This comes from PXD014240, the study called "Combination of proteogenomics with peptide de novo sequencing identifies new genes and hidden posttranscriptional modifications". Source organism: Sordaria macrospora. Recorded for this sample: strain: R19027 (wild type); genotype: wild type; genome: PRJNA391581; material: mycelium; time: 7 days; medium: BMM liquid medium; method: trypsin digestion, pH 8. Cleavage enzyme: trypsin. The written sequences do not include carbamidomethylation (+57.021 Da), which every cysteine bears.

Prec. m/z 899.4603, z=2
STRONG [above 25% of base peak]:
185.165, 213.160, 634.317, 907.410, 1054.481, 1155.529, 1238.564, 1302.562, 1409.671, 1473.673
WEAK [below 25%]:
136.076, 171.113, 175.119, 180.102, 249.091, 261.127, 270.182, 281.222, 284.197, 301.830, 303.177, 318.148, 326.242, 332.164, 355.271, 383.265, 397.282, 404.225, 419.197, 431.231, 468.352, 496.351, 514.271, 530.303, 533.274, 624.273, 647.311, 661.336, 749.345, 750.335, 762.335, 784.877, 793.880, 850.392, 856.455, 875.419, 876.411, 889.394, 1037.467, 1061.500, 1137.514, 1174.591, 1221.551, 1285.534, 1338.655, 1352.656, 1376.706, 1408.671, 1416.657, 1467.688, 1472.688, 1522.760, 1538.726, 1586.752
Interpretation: VILGLM[+15.9949]TFGTDTETGAR
ID confidence: 99%
Modifications: oxidation on M6; Precursor error: +4.6 ppm; Explained intensity: 69%; From protein: NADP-dependent oxidoreductase domain-containing protein (SMACR_09251, A0A8S8ZJJ8); Protein positions: 51-67; Organism: Sordaria macrospora; Precursor neutral mass: 1796.906 Da; Order not shown by the fragments: V1-I2, G15-A16
Peak labels:
m/z 171.11: int(LG)
m/z 175.12: y1
m/z 185.17: a2
m/z 213.16: b2
m/z 249.09: int(M[+15.9949]T)
m/z 284.20: int(ILG)
m/z 303.18: y3
m/z 318.15: int(GLM[+15.9949])
m/z 326.24: b3
m/z 355.27: a4
m/z 383.27: b4
m/z 397.28: int(ILGL)
m/z 404.23: y4
m/z 419.20: int(GLM[+15.9949]T)
m/z 431.23: int(LGLM[+15.9949])
m/z 468.35: a5
m/z 496.35: b5
m/z 533.27: y5
m/z 634.32: y6
m/z 749.35: y7
m/z 784.88: y15-NH3²⁺
m/z 850.39: y8
m/z 889.39: y9-H2O
m/z 907.41: y9
m/z 1037.47: y10-NH3
m/z 1054.48: y10
m/z 1137.51: y11-H2O
m/z 1155.53: y11
m/z 1238.56: y12-CH4SO
m/z 1285.53: y12-NH3
m/z 1302.56: y12
m/z 1408.67: y14-CH4SO
Likely also present: IM[+15.9949]AEYIWIDAEGNTR, charge 2, m/z 899.42; its peaks: b2 261.13, b3 332.16, b5 624.27, y6 647.31, y7 762.34, y8 875.42, y9 1061.50, y10 1174.59